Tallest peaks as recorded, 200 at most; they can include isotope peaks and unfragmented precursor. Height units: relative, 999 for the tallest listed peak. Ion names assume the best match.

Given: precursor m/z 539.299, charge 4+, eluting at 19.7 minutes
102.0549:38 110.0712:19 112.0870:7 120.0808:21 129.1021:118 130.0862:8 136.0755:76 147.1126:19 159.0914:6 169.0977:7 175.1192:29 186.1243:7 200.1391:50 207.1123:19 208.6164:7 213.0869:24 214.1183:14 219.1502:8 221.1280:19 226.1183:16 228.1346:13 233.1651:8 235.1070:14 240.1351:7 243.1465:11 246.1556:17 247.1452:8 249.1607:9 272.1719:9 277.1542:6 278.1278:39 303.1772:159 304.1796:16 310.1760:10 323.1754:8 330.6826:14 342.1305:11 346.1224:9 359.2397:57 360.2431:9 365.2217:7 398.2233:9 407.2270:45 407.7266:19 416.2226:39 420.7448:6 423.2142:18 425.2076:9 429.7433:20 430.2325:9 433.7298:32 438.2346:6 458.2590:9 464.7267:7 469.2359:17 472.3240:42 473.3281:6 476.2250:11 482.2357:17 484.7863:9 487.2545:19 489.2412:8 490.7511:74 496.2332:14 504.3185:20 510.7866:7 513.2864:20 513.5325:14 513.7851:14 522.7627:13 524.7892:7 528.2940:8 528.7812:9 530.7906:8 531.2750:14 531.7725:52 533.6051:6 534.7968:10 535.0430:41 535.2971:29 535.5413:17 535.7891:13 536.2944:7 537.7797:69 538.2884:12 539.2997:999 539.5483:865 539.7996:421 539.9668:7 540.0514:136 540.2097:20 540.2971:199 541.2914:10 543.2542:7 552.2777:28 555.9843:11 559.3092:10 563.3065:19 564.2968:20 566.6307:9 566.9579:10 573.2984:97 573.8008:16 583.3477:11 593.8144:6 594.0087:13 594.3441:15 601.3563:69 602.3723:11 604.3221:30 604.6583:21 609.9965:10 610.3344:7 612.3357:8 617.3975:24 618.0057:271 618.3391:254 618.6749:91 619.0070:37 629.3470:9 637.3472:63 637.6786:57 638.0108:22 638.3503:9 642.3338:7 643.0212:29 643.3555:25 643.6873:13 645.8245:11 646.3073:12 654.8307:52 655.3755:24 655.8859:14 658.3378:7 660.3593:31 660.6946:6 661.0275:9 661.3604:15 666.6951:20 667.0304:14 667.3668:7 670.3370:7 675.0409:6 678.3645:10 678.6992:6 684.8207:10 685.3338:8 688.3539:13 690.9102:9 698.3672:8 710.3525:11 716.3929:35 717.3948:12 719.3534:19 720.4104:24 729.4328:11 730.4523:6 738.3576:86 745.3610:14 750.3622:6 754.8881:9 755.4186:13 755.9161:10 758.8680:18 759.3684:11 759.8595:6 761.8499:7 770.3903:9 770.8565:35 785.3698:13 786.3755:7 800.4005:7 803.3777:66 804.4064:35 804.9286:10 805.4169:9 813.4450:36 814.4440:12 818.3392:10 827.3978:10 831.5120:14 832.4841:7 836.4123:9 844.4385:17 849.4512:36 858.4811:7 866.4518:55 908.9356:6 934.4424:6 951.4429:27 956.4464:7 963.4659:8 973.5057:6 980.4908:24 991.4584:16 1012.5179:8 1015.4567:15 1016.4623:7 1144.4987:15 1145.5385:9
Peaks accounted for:
539.30,precursor 4+
539.55,precursor 4+ isotope
539.80,precursor 4+ 2nd isotope
618.01,b16 3+
618.34,b16 3+ isotope
303.18,y2
540.05,precursor 4+ 3rd isotope
618.67,b16 3+ 2nd isotope
200.14,a2
535.04,precursor-NH3 4+
102.05,imm E
619.01,b16 3+ 3rd isotope
535.30,precursor-NH3 4+ isotope
643.02,y16 3+
175.12,y1
643.36,y16 3+ isotope
655.38,b11 2+
423.21,y7 2+
304.18,y2 isotope
643.69,y16 3+ 2nd isotope
228.13,b2
755.42,b13 2+
555.98,b14 3+
610.00,y15 3+
755.92,b13 2+ isotope
534.80,precursor-H2O 4+
310.18,b3-NH3
484.79,b8 2+
489.24,y4
323.18,y5 2+
610.33,y15 3+ isotope
510.79,y17 4+
956.45,y8-H2O
658.34,y11 2+
112.09,imm R-NH3
593.81,y10 2+
Candidate sequences:
#1 NIVLSRREVIEAERADQR [probable, 90%]
Formula: C89H156N32O30
Precursor neutral mass: 2153.167 Da
Residues the ladder does not order: L4-R7, V9-E11, A12-E13, A15-D16

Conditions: Sampled organism(s): Akkermansia muciniphila ATCC BAA-835. The sample: strain: MucT (ATCC BAA-835); material: cells; medium: basal medium; treatment: vehicle control; time: 21 h. Proteolysis: trypsin. Tandem mass spectra were obtained on Orbitrap Exploris 480 by means of HCD fragmentation.